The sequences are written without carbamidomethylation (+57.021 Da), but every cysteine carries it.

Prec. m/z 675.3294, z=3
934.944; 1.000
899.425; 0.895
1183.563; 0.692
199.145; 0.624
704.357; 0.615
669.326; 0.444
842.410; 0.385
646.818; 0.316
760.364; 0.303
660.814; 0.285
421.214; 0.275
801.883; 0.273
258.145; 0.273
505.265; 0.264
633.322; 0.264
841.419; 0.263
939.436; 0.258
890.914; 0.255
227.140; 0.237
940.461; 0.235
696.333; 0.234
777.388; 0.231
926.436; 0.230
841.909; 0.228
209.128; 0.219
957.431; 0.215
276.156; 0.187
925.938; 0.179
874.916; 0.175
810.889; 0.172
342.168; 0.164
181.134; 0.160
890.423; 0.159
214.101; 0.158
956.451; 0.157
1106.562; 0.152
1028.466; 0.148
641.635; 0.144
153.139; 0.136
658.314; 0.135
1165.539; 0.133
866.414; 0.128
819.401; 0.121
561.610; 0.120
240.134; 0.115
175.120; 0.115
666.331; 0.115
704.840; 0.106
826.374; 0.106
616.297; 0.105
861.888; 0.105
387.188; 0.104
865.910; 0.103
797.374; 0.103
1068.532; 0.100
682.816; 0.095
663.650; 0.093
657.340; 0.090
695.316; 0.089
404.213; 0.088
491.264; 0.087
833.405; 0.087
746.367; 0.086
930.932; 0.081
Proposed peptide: [Acetyl]-LADELRAEQDHAQTQEK (prob. 0.75)
Measured neutral mass: 2022.966 Da
Peaks accounted for: 934.94 y16²⁺; 899.43 y15²⁺; 1183.56 b10; 199.15 a2; 704.36 y6; 669.33 parent-H2O³⁺; 842.41 y14²⁺ isotope; 760.36 b13²⁺; 660.81 b11²⁺; 421.21 y7²⁺; 801.88 b14-H2O²⁺; 258.15 y2-H2O; 505.27 y4; 633.32 y5; 841.42 y7; 939.44 b16²⁺; 890.91 y15-NH3²⁺; 227.14 b2; 696.33 b12²⁺; 777.39 y13²⁺; 926.44 y16-NH3²⁺; 841.91 y14²⁺; 209.13 b2-H2O; 276.16 y2; 925.94 y16-H2O²⁺; 874.92 b15²⁺; 810.89 b14²⁺; 342.17 b3; 890.42 y15-H2O²⁺; 956.45 y8; 866.41 b15-H2O²⁺ isotope; 561.61 y14³⁺; 616.30 y5-NH3; 387.19 y3-NH3; 865.91 b15-H2O²⁺; 1068.53 b9; 404.21 y3; 833.41 y14-NH3²⁺; 930.93 b16-NH3²⁺

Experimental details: The sample under study is from Bombyx mori. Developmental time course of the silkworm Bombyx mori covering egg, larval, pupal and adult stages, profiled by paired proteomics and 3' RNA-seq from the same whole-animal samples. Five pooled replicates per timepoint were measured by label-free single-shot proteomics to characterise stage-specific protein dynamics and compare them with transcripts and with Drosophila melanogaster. Sample details: material: whole animal; time: pupa, day 3 post-pupation; stage: pupa. Digested with trypsin. Acquired on Orbitrap Exploris 480 with HCD.